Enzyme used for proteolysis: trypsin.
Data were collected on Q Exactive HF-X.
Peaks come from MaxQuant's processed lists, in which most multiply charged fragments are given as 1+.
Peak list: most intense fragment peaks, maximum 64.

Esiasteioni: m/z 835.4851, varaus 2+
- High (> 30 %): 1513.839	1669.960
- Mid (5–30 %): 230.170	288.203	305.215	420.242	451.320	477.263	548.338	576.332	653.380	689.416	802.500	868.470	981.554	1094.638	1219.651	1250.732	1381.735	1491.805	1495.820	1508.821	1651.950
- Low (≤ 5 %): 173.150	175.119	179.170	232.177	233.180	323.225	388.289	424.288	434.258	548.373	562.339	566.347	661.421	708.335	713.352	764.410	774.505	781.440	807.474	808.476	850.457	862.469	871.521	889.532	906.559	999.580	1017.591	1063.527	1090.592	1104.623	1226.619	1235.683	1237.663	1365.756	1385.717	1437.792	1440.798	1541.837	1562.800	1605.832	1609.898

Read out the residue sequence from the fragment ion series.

The precursor appears at m/z 835.4851 with charge 2+; its neutral mass is 1668.956 Da.

y ladder (C-terminus first), start = water + proton (19.018):
y1 451.320: +432.302 = K(+304.21)
y2 566.347: +115.027 = D
y3 653.380: +87.033 = S
y4 781.440: +128.060 = Q
y5 868.470: +87.030 = S
y6 981.554: +113.084 = L/I
y7 1094.638: +113.084 = L/I
y(n) 1250.732: +156.094 = a gap that fits R, or G + V (order open)
From the final y ion to the full peptide (MH+): 419.23 = possibly D, after taking off the terminal +304.21

Reading the b ions from the N-terminus, with a proton (1.007) as the start:
b1 420.242: +419.235 = possibly D, after taking off the terminal +304.21
b2 477.263: +57.021 = G
b3 576.332: +99.069 = V
b4 689.416: +113.084 = L/I
b5 802.500: +113.084 = L/I
b6 889.532: +87.032 = S
b7 1017.591: +128.059 = Q
b8 1104.623: +87.032 = S
b9 1219.651: +115.028 = D
Taking water and the last b ion from MH+ leaves 432.30 = K(+304.21)

That gives (419.235 Da)GVLLSQSDK[TMTpro]; these steps do not settle the rest. Leu and Ile weigh the same, so both are written L.

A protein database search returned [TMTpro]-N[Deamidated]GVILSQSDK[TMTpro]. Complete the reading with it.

- [TMTpro]-N[Deamidated]: calculated 419.234, observed 419.235
The peptide's calculated mass is 1668.954 Da.

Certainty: very strong
Annotation: y1 (451.320), y2 (566.347), y3 (653.380), y4 (781.440), y5 (868.470), y6 (981.554), y7 (1094.638), y9 (1250.732), b1 (420.242), b2 (477.263), b3 (576.332), b4 (689.416), b5 (802.500), b6 (889.532), b7 (1017.591), b8 (1104.623), b9 (1219.651), y4-NH3 (764.410), y5-H2O (850.457), b6-H2O (871.521), b7-H2O (999.580), a3 (548.338), a4 (661.421), a5 (774.505), precursor (1669.960), tag ion (305.215)